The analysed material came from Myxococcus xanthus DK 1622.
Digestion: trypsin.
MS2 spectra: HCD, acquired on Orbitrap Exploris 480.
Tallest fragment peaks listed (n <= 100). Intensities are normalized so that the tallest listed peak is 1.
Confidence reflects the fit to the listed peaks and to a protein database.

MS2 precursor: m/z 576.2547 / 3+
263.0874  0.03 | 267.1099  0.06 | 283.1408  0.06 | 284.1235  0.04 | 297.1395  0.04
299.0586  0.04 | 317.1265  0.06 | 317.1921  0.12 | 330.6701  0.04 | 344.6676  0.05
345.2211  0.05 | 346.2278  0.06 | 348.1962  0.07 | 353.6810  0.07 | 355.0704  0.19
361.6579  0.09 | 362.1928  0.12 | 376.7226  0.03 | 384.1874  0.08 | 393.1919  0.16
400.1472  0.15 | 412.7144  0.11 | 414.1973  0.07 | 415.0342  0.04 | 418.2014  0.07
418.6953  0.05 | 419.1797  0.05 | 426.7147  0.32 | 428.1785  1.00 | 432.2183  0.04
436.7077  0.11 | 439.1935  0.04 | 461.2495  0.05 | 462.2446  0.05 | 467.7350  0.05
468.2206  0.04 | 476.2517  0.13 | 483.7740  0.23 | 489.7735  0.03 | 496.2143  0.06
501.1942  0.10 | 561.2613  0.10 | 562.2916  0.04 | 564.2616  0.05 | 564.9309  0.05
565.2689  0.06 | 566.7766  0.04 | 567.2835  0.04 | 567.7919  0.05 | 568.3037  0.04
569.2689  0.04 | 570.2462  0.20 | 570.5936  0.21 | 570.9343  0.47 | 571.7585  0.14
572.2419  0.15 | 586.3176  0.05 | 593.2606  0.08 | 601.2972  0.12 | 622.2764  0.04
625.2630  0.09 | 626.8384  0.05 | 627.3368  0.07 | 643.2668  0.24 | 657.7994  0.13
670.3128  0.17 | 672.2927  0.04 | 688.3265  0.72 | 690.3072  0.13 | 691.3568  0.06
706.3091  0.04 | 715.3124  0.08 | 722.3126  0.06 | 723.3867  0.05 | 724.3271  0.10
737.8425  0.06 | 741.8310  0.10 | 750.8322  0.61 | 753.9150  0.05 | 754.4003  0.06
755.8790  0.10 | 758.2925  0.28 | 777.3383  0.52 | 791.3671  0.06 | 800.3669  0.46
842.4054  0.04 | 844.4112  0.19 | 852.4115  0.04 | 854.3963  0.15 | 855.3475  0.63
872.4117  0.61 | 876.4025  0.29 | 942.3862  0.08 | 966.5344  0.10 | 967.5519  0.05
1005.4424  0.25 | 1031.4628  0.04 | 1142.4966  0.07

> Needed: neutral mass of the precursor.
The m/z less the proton mass (1.00728), all multiplied by 3, is 1725.742 Da.

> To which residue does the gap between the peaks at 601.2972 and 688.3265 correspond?
Spacing 87.0293 -> serine (S), residue mass 87.0320.

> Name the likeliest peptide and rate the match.
TVRDESPSPDAATHED
Est. probability: 0.99

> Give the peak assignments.
- y2, 263.09
- int. HE, 267.11
- int. PDA, 284.12
- b6^2, 344.67
- b7-H2O^2, 384.19
- b7^2, 393.19
- y3, 400.15
- y8^2, 428.18
- b8^2, 436.71
- int. ATHE, 439.19
- y4, 501.19
- b11-H2O^2, 569.27
- p-H2O^3, 570.25
- b5, 601.30
- y6-H2O, 625.26
- y6, 643.27
- b6-H2O, 670.31
- b6, 688.33
- b14-NH3^2, 724.33
- y7, 758.29
- a8, 844.41
- b8-H2O, 854.40
- y8, 855.35
- b8, 872.41
- y9, 942.39

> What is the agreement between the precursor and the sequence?
Calc. m/z 576.2553, error -1.1 ppm.

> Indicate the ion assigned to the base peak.
What appears at m/z 428.1785 is y8^2, namely the last 8 residues (PDAATHED), charge 2+.